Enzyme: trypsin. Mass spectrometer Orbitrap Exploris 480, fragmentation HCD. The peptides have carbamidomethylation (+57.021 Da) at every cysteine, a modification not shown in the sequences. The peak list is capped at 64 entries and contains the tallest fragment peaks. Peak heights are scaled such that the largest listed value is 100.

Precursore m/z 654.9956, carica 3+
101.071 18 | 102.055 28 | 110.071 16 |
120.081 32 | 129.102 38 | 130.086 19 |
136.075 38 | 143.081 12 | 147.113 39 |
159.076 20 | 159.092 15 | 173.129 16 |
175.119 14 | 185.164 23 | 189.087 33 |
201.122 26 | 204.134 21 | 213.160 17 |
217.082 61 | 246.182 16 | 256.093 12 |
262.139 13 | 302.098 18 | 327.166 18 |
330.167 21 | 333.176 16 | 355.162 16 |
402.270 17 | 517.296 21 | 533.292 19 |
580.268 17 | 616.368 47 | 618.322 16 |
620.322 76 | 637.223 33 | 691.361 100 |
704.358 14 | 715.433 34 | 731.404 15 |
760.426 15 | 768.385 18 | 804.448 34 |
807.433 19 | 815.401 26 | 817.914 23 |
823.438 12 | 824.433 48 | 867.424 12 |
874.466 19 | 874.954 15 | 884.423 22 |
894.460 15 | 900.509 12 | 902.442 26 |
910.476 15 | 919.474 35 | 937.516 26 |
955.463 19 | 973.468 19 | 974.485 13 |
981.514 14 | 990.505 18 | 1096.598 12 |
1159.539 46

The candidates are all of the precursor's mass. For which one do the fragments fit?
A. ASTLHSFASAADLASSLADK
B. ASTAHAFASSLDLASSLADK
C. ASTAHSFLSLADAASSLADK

ASTLHSFASAADLASSLADK, listed as A. Count the b and y ions that match: 15 for A, 11 for B and 9 for C.

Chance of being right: 0.99
Assigned peaks:
- y1, 147.11
- y2, 262.14
- y3, 333.18
- y5, 533.29
- y6, 620.32
- y7, 691.36
- y8, 804.45
- y9, 919.47
- y10, 990.51
- b2, 159.08
- b8, 815.40
- b9, 902.44
- b10, 973.47
- b12, 1159.54
- b12^2+, 580.27
- y1-H2O, 129.10
- y1-NH3, 130.09
- b9-H2O, 884.42
- b10-H2O, 955.46
- int(AA), 143.08
- int(SL-CO), 173.13
- int(ST), 189.09
- int(SL), 201.12
- Imm-H, 110.07
- Imm-F, 120.08